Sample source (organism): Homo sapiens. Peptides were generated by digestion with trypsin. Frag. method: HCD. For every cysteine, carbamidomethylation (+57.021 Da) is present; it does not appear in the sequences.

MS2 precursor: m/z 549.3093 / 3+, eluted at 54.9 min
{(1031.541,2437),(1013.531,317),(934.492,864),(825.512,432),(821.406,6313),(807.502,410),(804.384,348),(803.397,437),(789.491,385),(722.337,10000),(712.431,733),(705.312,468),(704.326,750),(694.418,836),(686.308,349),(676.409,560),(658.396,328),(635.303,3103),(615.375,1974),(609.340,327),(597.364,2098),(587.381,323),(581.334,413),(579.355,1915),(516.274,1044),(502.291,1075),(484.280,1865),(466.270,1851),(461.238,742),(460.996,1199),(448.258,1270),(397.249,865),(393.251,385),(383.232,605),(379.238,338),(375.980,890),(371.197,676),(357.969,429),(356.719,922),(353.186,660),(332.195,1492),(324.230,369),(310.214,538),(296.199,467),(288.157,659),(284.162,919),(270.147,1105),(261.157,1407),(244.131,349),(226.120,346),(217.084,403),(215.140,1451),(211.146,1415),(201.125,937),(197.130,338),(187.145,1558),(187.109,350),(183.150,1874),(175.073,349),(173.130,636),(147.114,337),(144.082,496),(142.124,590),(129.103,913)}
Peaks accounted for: 147.114 is y(1) | 261.157 is y(2) | 332.195 is y(3) | 461.238 is y(4) | 635.303 is y(6) | 722.337 is y(7) | 821.406 is y(8) | 934.492 is y(9) | 1031.541 is y(10) | 516.274 is y(10) 2+ | 215.140 is b(2) | 502.291 is b(5) | 615.375 is b(6) | 712.431 is b(7) | 825.512 is b(8) | 129.103 is y(1)-H2O | 244.131 is y(2)-NH3 | 704.326 is y(7)-H2O | 705.312 is y(7)-NH3 | 803.397 is y(8)-H2O | 804.384 is y(8)-NH3 | 1013.531 is y(10)-H2O | 197.130 is b(2)-H2O | 284.162 is b(3)-H2O | 397.249 is b(4)-H2O | 484.280 is b(5)-H2O | 597.364 is b(6)-H2O | 694.418 is b(7)-H2O | 807.502 is b(8)-H2O | 187.145 is a(2) | 587.381 is a(6) | 173.130 is int(SL-CO) | 175.073 is int(SS) | 183.150 is int(LP-CO) | 187.109 is int(VS) | 201.125 is int(SL) | 211.146 is int(LP) | 217.084 is int(SE) | 270.147 is int(SLS-H2O) | 288.157 is int(SLS) | 310.214 is int(PIV) | 324.230 is int(LPI)
Candidate peptides:
1. ITSLSLPIVSSSEANK (0.99)
Chemical formula: C71H124N18O26; Error: +7.7 ppm; Explained intensity: 78%; Organism: Homo sapiens; Precursor neutral mass: 1644.906 Da; Residues whose order the peaks leave open: I1-T2, S3-S5